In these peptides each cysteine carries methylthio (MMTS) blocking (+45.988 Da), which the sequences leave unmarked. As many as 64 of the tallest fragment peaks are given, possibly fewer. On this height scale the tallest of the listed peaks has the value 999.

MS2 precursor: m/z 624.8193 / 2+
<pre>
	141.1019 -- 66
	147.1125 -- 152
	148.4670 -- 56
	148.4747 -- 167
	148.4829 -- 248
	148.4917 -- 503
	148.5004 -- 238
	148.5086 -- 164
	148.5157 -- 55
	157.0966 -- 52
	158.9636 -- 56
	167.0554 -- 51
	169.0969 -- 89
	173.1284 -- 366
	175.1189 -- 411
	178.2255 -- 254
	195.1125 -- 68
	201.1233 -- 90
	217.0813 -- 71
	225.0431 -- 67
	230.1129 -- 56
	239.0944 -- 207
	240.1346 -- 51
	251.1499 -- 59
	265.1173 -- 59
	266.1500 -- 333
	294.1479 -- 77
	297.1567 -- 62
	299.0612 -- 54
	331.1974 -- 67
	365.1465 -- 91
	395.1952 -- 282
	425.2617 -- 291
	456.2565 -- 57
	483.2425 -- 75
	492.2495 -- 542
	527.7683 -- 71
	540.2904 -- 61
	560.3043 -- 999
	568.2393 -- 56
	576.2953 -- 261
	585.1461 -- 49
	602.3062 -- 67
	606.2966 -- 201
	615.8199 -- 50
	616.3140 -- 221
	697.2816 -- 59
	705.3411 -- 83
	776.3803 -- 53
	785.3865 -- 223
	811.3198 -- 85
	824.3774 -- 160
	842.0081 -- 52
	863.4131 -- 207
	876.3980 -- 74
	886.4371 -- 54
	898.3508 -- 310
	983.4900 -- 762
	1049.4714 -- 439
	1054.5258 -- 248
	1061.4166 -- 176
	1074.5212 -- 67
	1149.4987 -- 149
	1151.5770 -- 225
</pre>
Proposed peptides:
#1 PPAPTSASDLHR: confident
Modified residues: none
Chemical formula: C53H85N17O18
Error: -1.4 ppm
Share of listed intensity explained: 35%
Bond coverage: 8 of 11
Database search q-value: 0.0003
From protein: Nuclear receptor corepressor 2 (Ncor2, Q9WU42)
Protein's organism: Mus musculus
Precursor neutral mass: 1247.624 Da
Peptide ends: one end was not made by the enzyme
Labelled peaks:
y1 175.1189
b2 195.1125
b3 266.1500
y3 425.2617
y9-H2O(2+) 483.2425
y9(2+) 492.2495
y10(2+) 527.7683
y4 540.2904
y11(2+) 576.2953
parent-H2O(2+) 615.8199
y7 785.3865
b9 824.3774
y8 886.4371
y9 983.4900
y10 1054.5258
b11 1074.5212
y11 1151.5770

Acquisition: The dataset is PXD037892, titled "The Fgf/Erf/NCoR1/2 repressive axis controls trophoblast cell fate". The sample was taken from Mus musculus. The sample: strain: TSGFP trophoblast stem cell line; material: trophoblast stem cells; genotype: Tbl1x-3xFlag overexpression; treatment: PD0325901; dose: 3 µM; extract: anti-FLAG co-immunoprecipitation of nuclear extract, on-bead digest; method: Orbitrap Fusion Lumos. Protein cleavage by trypsin. MS/MS fragmentation: HCD.